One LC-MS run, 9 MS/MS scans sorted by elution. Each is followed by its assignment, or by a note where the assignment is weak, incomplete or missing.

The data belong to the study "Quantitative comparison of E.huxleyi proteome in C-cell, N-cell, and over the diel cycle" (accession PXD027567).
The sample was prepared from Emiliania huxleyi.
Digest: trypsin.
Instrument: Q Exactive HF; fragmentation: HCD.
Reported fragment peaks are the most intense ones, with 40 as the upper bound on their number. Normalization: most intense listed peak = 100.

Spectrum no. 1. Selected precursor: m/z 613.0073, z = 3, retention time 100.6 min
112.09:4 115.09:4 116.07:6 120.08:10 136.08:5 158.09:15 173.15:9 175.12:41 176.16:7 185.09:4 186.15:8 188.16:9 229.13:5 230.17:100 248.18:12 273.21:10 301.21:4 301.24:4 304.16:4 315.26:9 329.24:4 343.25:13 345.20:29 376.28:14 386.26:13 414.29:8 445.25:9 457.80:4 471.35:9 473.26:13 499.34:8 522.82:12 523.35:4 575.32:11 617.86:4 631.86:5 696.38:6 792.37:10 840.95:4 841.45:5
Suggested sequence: (tmt)-DQFGDK(tmt)LEQAAR as its M+1 isotope
Estimated confidence: 99%
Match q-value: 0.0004
Protein's organism: Emiliania huxleyi
What each peak is:
* 175.12 = y1 +R
* 445.25 = y4 +QAA
* 522.82 = y7^2 +K(tmt)LE
* 345.20 = b1 +(tmt)-D
* 473.26 = b2 +Q
* 792.37 = b5 +FGD
* 575.32 = b6^2 +K(tmt)
* 631.86 = b7^2 +L
* 696.38 = b8^2 +E
* 158.09 = y1-NH3
* 229.13 = y2-NH3
* 112.09 = immonium R-NH3
* 120.08 = immonium F
* 230.17 = intact tag

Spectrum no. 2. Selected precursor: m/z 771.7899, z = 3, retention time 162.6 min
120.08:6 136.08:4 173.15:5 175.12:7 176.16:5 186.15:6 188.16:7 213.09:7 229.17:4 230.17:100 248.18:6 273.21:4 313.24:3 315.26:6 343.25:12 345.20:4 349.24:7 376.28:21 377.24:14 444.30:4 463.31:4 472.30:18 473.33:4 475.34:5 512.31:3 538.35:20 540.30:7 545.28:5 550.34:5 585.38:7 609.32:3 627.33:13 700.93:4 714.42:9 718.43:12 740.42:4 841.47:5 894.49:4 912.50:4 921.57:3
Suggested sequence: (tmt)-FYSITAPLDK(tmt)PASSK(tmt) as its M+1 isotope
Estimated confidence: 99%
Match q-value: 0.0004
What each peak is:
* 376.28 = y1 +K(tmt)
* 463.31 = y2 +S
* 550.34 = y3 +S
* 718.43 = y5 +PA
* 538.35 = y6^2 +K(tmt)
* 700.93 = y9^2 +PLD
* 377.24 = b1 +(tmt)-F
* 540.30 = b2 +Y
* 627.33 = b3 +S
* 740.42 = b4 +I
* 841.47 = b5 +T
* 912.50 = b6 +A
* 609.32 = b3-H2O
* 894.49 = b6-H2O
* 349.24 = a1
* 512.31 = a2
* 120.08 = immonium F
* 136.08 = immonium Y
* 230.17 = intact tag

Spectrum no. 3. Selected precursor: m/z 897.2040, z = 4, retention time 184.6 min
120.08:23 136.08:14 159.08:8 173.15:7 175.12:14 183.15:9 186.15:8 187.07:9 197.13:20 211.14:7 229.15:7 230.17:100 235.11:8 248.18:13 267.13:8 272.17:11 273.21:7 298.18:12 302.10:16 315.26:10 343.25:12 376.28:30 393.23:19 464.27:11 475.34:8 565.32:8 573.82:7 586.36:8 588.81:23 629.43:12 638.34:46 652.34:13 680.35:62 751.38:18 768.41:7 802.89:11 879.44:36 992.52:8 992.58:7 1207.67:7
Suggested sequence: (tmt)-YATDAQLM(ox)EVDADFITANYGSAFSEK(tmt)PR as its M+1 isotope
Estimated confidence: 90%
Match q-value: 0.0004
Protein's organism: Emiliania huxleyi
What each peak is:
* 175.12 = y1 +R
* 272.17 = y2 +P
* 629.43 = y3 +K(tmt)
* 992.58 = y6 +FSE
* 1207.67 = y9 +GSA
* 393.23 = b1 +(tmt)-Y
* 464.27 = b2 +A
* 565.32 = b3 +T
* 680.35 = b4 +D
* 751.38 = b5 +A
* 879.44 = b6 +Q
* 992.52 = b7 +L
* 302.10 = internal-DAD
* 120.08 = immonium F
* 136.08 = immonium Y
* 230.17 = intact tag

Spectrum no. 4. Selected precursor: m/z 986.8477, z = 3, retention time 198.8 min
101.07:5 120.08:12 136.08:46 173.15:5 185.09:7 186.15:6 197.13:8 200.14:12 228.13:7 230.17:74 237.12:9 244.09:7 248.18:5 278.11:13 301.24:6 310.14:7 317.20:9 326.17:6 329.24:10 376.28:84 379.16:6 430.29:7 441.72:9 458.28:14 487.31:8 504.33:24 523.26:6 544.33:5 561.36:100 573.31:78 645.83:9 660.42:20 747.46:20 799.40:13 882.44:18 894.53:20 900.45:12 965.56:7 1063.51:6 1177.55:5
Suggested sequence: (tmt)-VEDPETYNLGDQITTSAFSVGQK(tmt) as its M+1 isotope
Estimated confidence: 99%
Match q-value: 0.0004
Protein's organism: Emiliania huxleyi
What each peak is:
* 376.28 = y1 +K(tmt)
* 504.33 = y2 +Q
* 561.36 = y3 +G
* 660.42 = y4 +V
* 747.46 = y5 +S
* 894.53 = y6 +F
* 965.56 = y7 +A
* 329.24 = b1 +(tmt)-V
* 458.28 = b2 +E
* 573.31 = b3 +D
* 799.40 = b5 +PE
* 900.45 = b6 +T
* 1063.51 = b7 +Y
* 1177.55 = b8 +N
* 487.31 = y2-NH3
* 544.33 = y3-NH3
* 882.44 = b6-H2O
* 301.24 = a1
* 430.29 = a2
* 200.14 = internal-NL-CO
* 228.13 = internal-NL
* 244.09 = internal-DQ
* 278.11 = internal-YN
* 379.16 = internal-TYN
* 101.07 = immonium Q
* 120.08 = immonium F
* 136.08 = immonium Y
* 230.17 = intact tag

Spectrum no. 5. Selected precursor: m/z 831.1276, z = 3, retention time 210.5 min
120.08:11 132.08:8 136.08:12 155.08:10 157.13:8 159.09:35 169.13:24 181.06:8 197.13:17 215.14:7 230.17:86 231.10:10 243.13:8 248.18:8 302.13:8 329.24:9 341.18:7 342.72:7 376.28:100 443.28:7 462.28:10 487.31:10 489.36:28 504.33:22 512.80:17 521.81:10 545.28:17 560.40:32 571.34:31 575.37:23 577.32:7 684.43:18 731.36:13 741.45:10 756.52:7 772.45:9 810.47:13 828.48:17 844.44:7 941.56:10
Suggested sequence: (tmt)-VNQIGSITEAIEAVNM(ox)AQK(tmt) as its M+1 isotope
Estimated confidence: 98%
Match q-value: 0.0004
What each peak is:
* 376.28 = y1 +K(tmt)
* 504.33 = y2 +Q
* 575.37 = y3 +A
* 329.24 = b1 +(tmt)-V
* 443.28 = b2 +N
* 571.34 = b3 +Q
* 684.43 = b4 +I
* 741.45 = b5 +G
* 828.48 = b6 +S
* 941.56 = b7 +I
* 487.31 = y2-NH3
* 772.45 = y5-CH4SO
* 810.47 = b6-H2O
* 302.13 = internal-TEA
* 230.17 = intact tag

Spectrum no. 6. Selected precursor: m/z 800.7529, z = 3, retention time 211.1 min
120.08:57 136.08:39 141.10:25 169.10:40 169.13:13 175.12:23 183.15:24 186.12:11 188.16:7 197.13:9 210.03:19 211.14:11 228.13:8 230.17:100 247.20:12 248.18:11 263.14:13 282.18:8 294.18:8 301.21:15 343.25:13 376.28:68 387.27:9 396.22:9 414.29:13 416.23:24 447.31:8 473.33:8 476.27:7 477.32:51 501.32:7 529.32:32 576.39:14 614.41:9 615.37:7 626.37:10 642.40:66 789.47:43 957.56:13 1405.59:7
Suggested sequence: none found

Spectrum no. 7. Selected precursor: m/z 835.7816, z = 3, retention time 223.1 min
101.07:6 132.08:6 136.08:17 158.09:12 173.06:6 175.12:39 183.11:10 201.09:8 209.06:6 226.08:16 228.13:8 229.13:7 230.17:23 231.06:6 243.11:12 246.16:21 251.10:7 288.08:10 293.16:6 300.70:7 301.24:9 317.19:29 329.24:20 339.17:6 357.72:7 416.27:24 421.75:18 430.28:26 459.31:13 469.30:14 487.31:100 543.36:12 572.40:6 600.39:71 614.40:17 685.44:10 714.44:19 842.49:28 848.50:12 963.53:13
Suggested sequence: (tmt)-VSALNQLDDGAEVDYAALLAAR as its M+1 isotope
Estimated confidence: 99%
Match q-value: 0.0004
What each peak is:
* 175.12 = y1 +R
* 246.16 = y2 +A
* 317.19 = y3 +A
* 430.28 = y4 +L
* 543.36 = y5 +L
* 614.40 = y6 +A
* 685.44 = y7 +A
* 848.50 = y8 +Y
* 963.53 = y9 +D
* 329.24 = b1 +(tmt)-V
* 416.27 = b2 +S
* 487.31 = b3 +A
* 600.39 = b4 +L
* 714.44 = b5 +N
* 842.49 = b6 +Q
* 158.09 = y1-NH3
* 229.13 = y2-NH3
* 469.30 = b3-H2O
* 301.24 = a1
* 459.31 = a3
* 572.40 = a4
* 173.06 = internal-DG
* 201.09 = internal-AE
* 228.13 = internal-LN
* 231.06 = internal-DD
* 243.11 = internal-NQ
* 288.08 = internal-DDG
* 101.07 = immonium Q
* 136.08 = immonium Y
* 230.17 = intact tag

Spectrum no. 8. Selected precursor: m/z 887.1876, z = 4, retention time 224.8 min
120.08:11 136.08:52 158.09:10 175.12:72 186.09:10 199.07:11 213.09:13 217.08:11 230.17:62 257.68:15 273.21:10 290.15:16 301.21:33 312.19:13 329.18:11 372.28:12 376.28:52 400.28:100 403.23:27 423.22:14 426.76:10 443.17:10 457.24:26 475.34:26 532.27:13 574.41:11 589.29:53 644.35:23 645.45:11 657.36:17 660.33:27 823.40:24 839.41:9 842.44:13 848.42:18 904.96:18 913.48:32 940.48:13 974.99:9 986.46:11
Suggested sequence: (tmt)-AVPC(cam)GQAPTAEM(ox)ATELASELLSSYYAGELDR
Estimated confidence: 85%
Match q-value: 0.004
Protein's organism: Emiliania huxleyi
What each peak is:
* 175.12 = y1 +R
* 290.15 = y2 +D
* 403.23 = y3 +L
* 532.27 = y4 +E
* 589.29 = y5 +G
* 660.33 = y6 +A
* 823.40 = y7 +Y
* 986.46 = y8 +Y
* 301.21 = b1 +(tmt)-A
* 400.28 = b2 +V
* 657.36 = b4 +PC(cam)
* 842.44 = b6 +GQ
* 913.48 = b7 +A
* 158.09 = y1-NH3
* 273.21 = a1
* 372.28 = a2
* 186.09 = internal-GQ
* 199.07 = internal-SE-H2O
* 217.08 = internal-SE
* 443.17 = internal-PC(cam)GQ
* 136.08 = immonium Y
* 230.17 = intact tag

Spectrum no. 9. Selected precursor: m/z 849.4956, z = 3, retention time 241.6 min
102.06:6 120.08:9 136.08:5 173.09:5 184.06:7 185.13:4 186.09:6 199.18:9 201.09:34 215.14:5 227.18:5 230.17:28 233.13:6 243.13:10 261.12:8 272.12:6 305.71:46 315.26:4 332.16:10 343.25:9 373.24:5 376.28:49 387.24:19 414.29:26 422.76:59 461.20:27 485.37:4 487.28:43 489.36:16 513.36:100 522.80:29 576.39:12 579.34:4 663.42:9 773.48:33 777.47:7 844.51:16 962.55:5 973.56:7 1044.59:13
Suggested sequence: (tmt)-IAVPYAEALLELANANSSLK(tmt) as its M+1 isotope
Estimated confidence: 99%
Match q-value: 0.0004
Protein's organism: Emiliania huxleyi
What each peak is:
* 376.28 = y1 +K(tmt)
* 489.36 = y2 +L
* 576.39 = y3 +S
* 663.42 = y4 +S
* 777.47 = y5 +N
* 962.55 = y7 +NA
* 343.25 = b1 +(tmt)-I
* 414.29 = b2 +A
* 513.36 = b3 +V
* 773.48 = b5 +PY
* 844.51 = b6 +A
* 973.56 = b7 +E
* 1044.59 = b8 +A
* 315.26 = a1
* 485.37 = a3
* 173.09 = internal-AE-CO
* 185.13 = internal-AL
* 186.09 = internal-AN
* 199.18 = internal-LL-CO
* 201.09 = internal-AE
* 215.14 = internal-LE-CO
* 227.18 = internal-LL
* 233.13 = internal-PY-CO
* 243.13 = internal-LE
* 261.12 = internal-PY
* 272.12 = internal-AEA
* 332.16 = internal-PYA
* 461.20 = internal-PYAE
* 102.06 = immonium E
* 136.08 = immonium Y
* 230.17 = intact tag